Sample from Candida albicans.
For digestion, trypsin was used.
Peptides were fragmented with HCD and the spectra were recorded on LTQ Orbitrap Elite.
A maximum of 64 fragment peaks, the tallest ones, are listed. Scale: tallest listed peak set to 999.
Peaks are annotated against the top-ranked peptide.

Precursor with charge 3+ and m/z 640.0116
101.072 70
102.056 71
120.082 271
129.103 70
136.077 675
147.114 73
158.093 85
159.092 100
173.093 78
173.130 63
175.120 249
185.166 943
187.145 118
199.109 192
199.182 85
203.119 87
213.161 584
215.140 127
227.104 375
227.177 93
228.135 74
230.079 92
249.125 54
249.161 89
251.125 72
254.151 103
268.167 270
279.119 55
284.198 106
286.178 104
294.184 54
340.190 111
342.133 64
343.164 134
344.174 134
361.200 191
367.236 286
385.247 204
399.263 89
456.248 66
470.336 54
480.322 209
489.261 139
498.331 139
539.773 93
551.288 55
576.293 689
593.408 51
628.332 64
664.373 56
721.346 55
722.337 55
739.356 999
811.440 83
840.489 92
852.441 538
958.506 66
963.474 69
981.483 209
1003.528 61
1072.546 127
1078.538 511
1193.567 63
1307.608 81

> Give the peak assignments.
175.120  y1
361.200  y2
489.261  y3
576.293  y4
739.356  y5
852.441  y6
981.483  y7
1078.538  y8
539.773  y8++
1193.567  y9
1307.608  y10
213.161  b2
284.198  b3
385.247  b4
498.331  b5
840.489  b8
158.093  y1-NH3
344.174  y2-NH3
721.346  y5-H2O
722.337  y5-NH3
963.474  y7-H2O
367.236  b4-H2O
480.322  b5-H2O
593.408  b6-H2O
185.166  a2
470.336  a5
173.093  internal AT
187.145  internal TI-CO
199.109  internal PE-CO
199.182  internal IL-CO
215.140  internal TI
227.104  internal PE
227.177  internal IL
228.135  internal LN
230.079  internal ND
268.167  internal ATI-H2O
286.178  internal ATI
340.190  internal PEL
342.133  internal DPE
343.164  internal LND
399.263  internal ATIL
456.248  internal ILND
101.072  imm Q
102.056  imm E
136.077  imm Y
159.092  imm W

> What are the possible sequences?
IVATILNDPELYSQWR 99%

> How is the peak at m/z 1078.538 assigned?
The ion at m/z 1078.538 is y8, corresponding to the last 8 residues (PELYSQWR), charge 1+.

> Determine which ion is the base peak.
The identity of the m/z 739.356 peak is y5: the last 5 residues (YSQWR), charge 1+.

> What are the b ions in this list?
b2, b3, b4, b5 and b8.